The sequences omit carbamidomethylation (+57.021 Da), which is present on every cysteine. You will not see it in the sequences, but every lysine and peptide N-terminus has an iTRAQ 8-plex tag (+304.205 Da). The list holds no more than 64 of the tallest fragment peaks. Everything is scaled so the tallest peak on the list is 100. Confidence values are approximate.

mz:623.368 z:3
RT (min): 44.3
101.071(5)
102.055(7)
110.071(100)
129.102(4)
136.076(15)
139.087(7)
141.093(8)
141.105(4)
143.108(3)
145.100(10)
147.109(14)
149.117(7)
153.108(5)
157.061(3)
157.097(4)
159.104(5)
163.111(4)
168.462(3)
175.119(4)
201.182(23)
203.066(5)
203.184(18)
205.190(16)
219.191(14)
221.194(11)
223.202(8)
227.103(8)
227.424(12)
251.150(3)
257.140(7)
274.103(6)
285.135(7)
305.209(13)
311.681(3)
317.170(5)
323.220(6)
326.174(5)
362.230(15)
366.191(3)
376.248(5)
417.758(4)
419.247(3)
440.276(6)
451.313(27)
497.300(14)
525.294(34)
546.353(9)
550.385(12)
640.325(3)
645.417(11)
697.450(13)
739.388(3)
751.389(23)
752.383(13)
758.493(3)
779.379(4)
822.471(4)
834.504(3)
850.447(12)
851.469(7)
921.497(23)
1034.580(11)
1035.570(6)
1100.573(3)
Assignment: GYPEVALHFVK - very high, 99%
PTMs: only the fixed ones | Theoretical neutral mass: 1867.0817 Da | Explained intensity: 53% | Backbone bonds with an ion: 9 of 10 | Precursor neutral mass: 1867.082 Da | Order not shown by the fragments: P3-E4
Annotated peaks: immonium H (110.071), b2+ (525.294), y1+ (451.313), b4+ (751.389), b6+ (921.497), b1+ (362.230), immonium Y (136.076), a2+ (497.300), y3+ (697.450), tag ion (305.209), b5+ (850.447), y2+ (550.385), b7+ (1034.580), int PE (227.103), int HF (285.135), int HF-CO (257.140), immonium E (102.055), y4++ (417.758), y4+ (834.504), int LH (251.150)

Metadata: Species: Capra hircus. Sample conditions: strain: Anhui white goat; material: ovary; itraq mix: prepubertal and pubertal ovaries. Protein cleavage by trypsin. Analysis was carried out on Q Exactive HF.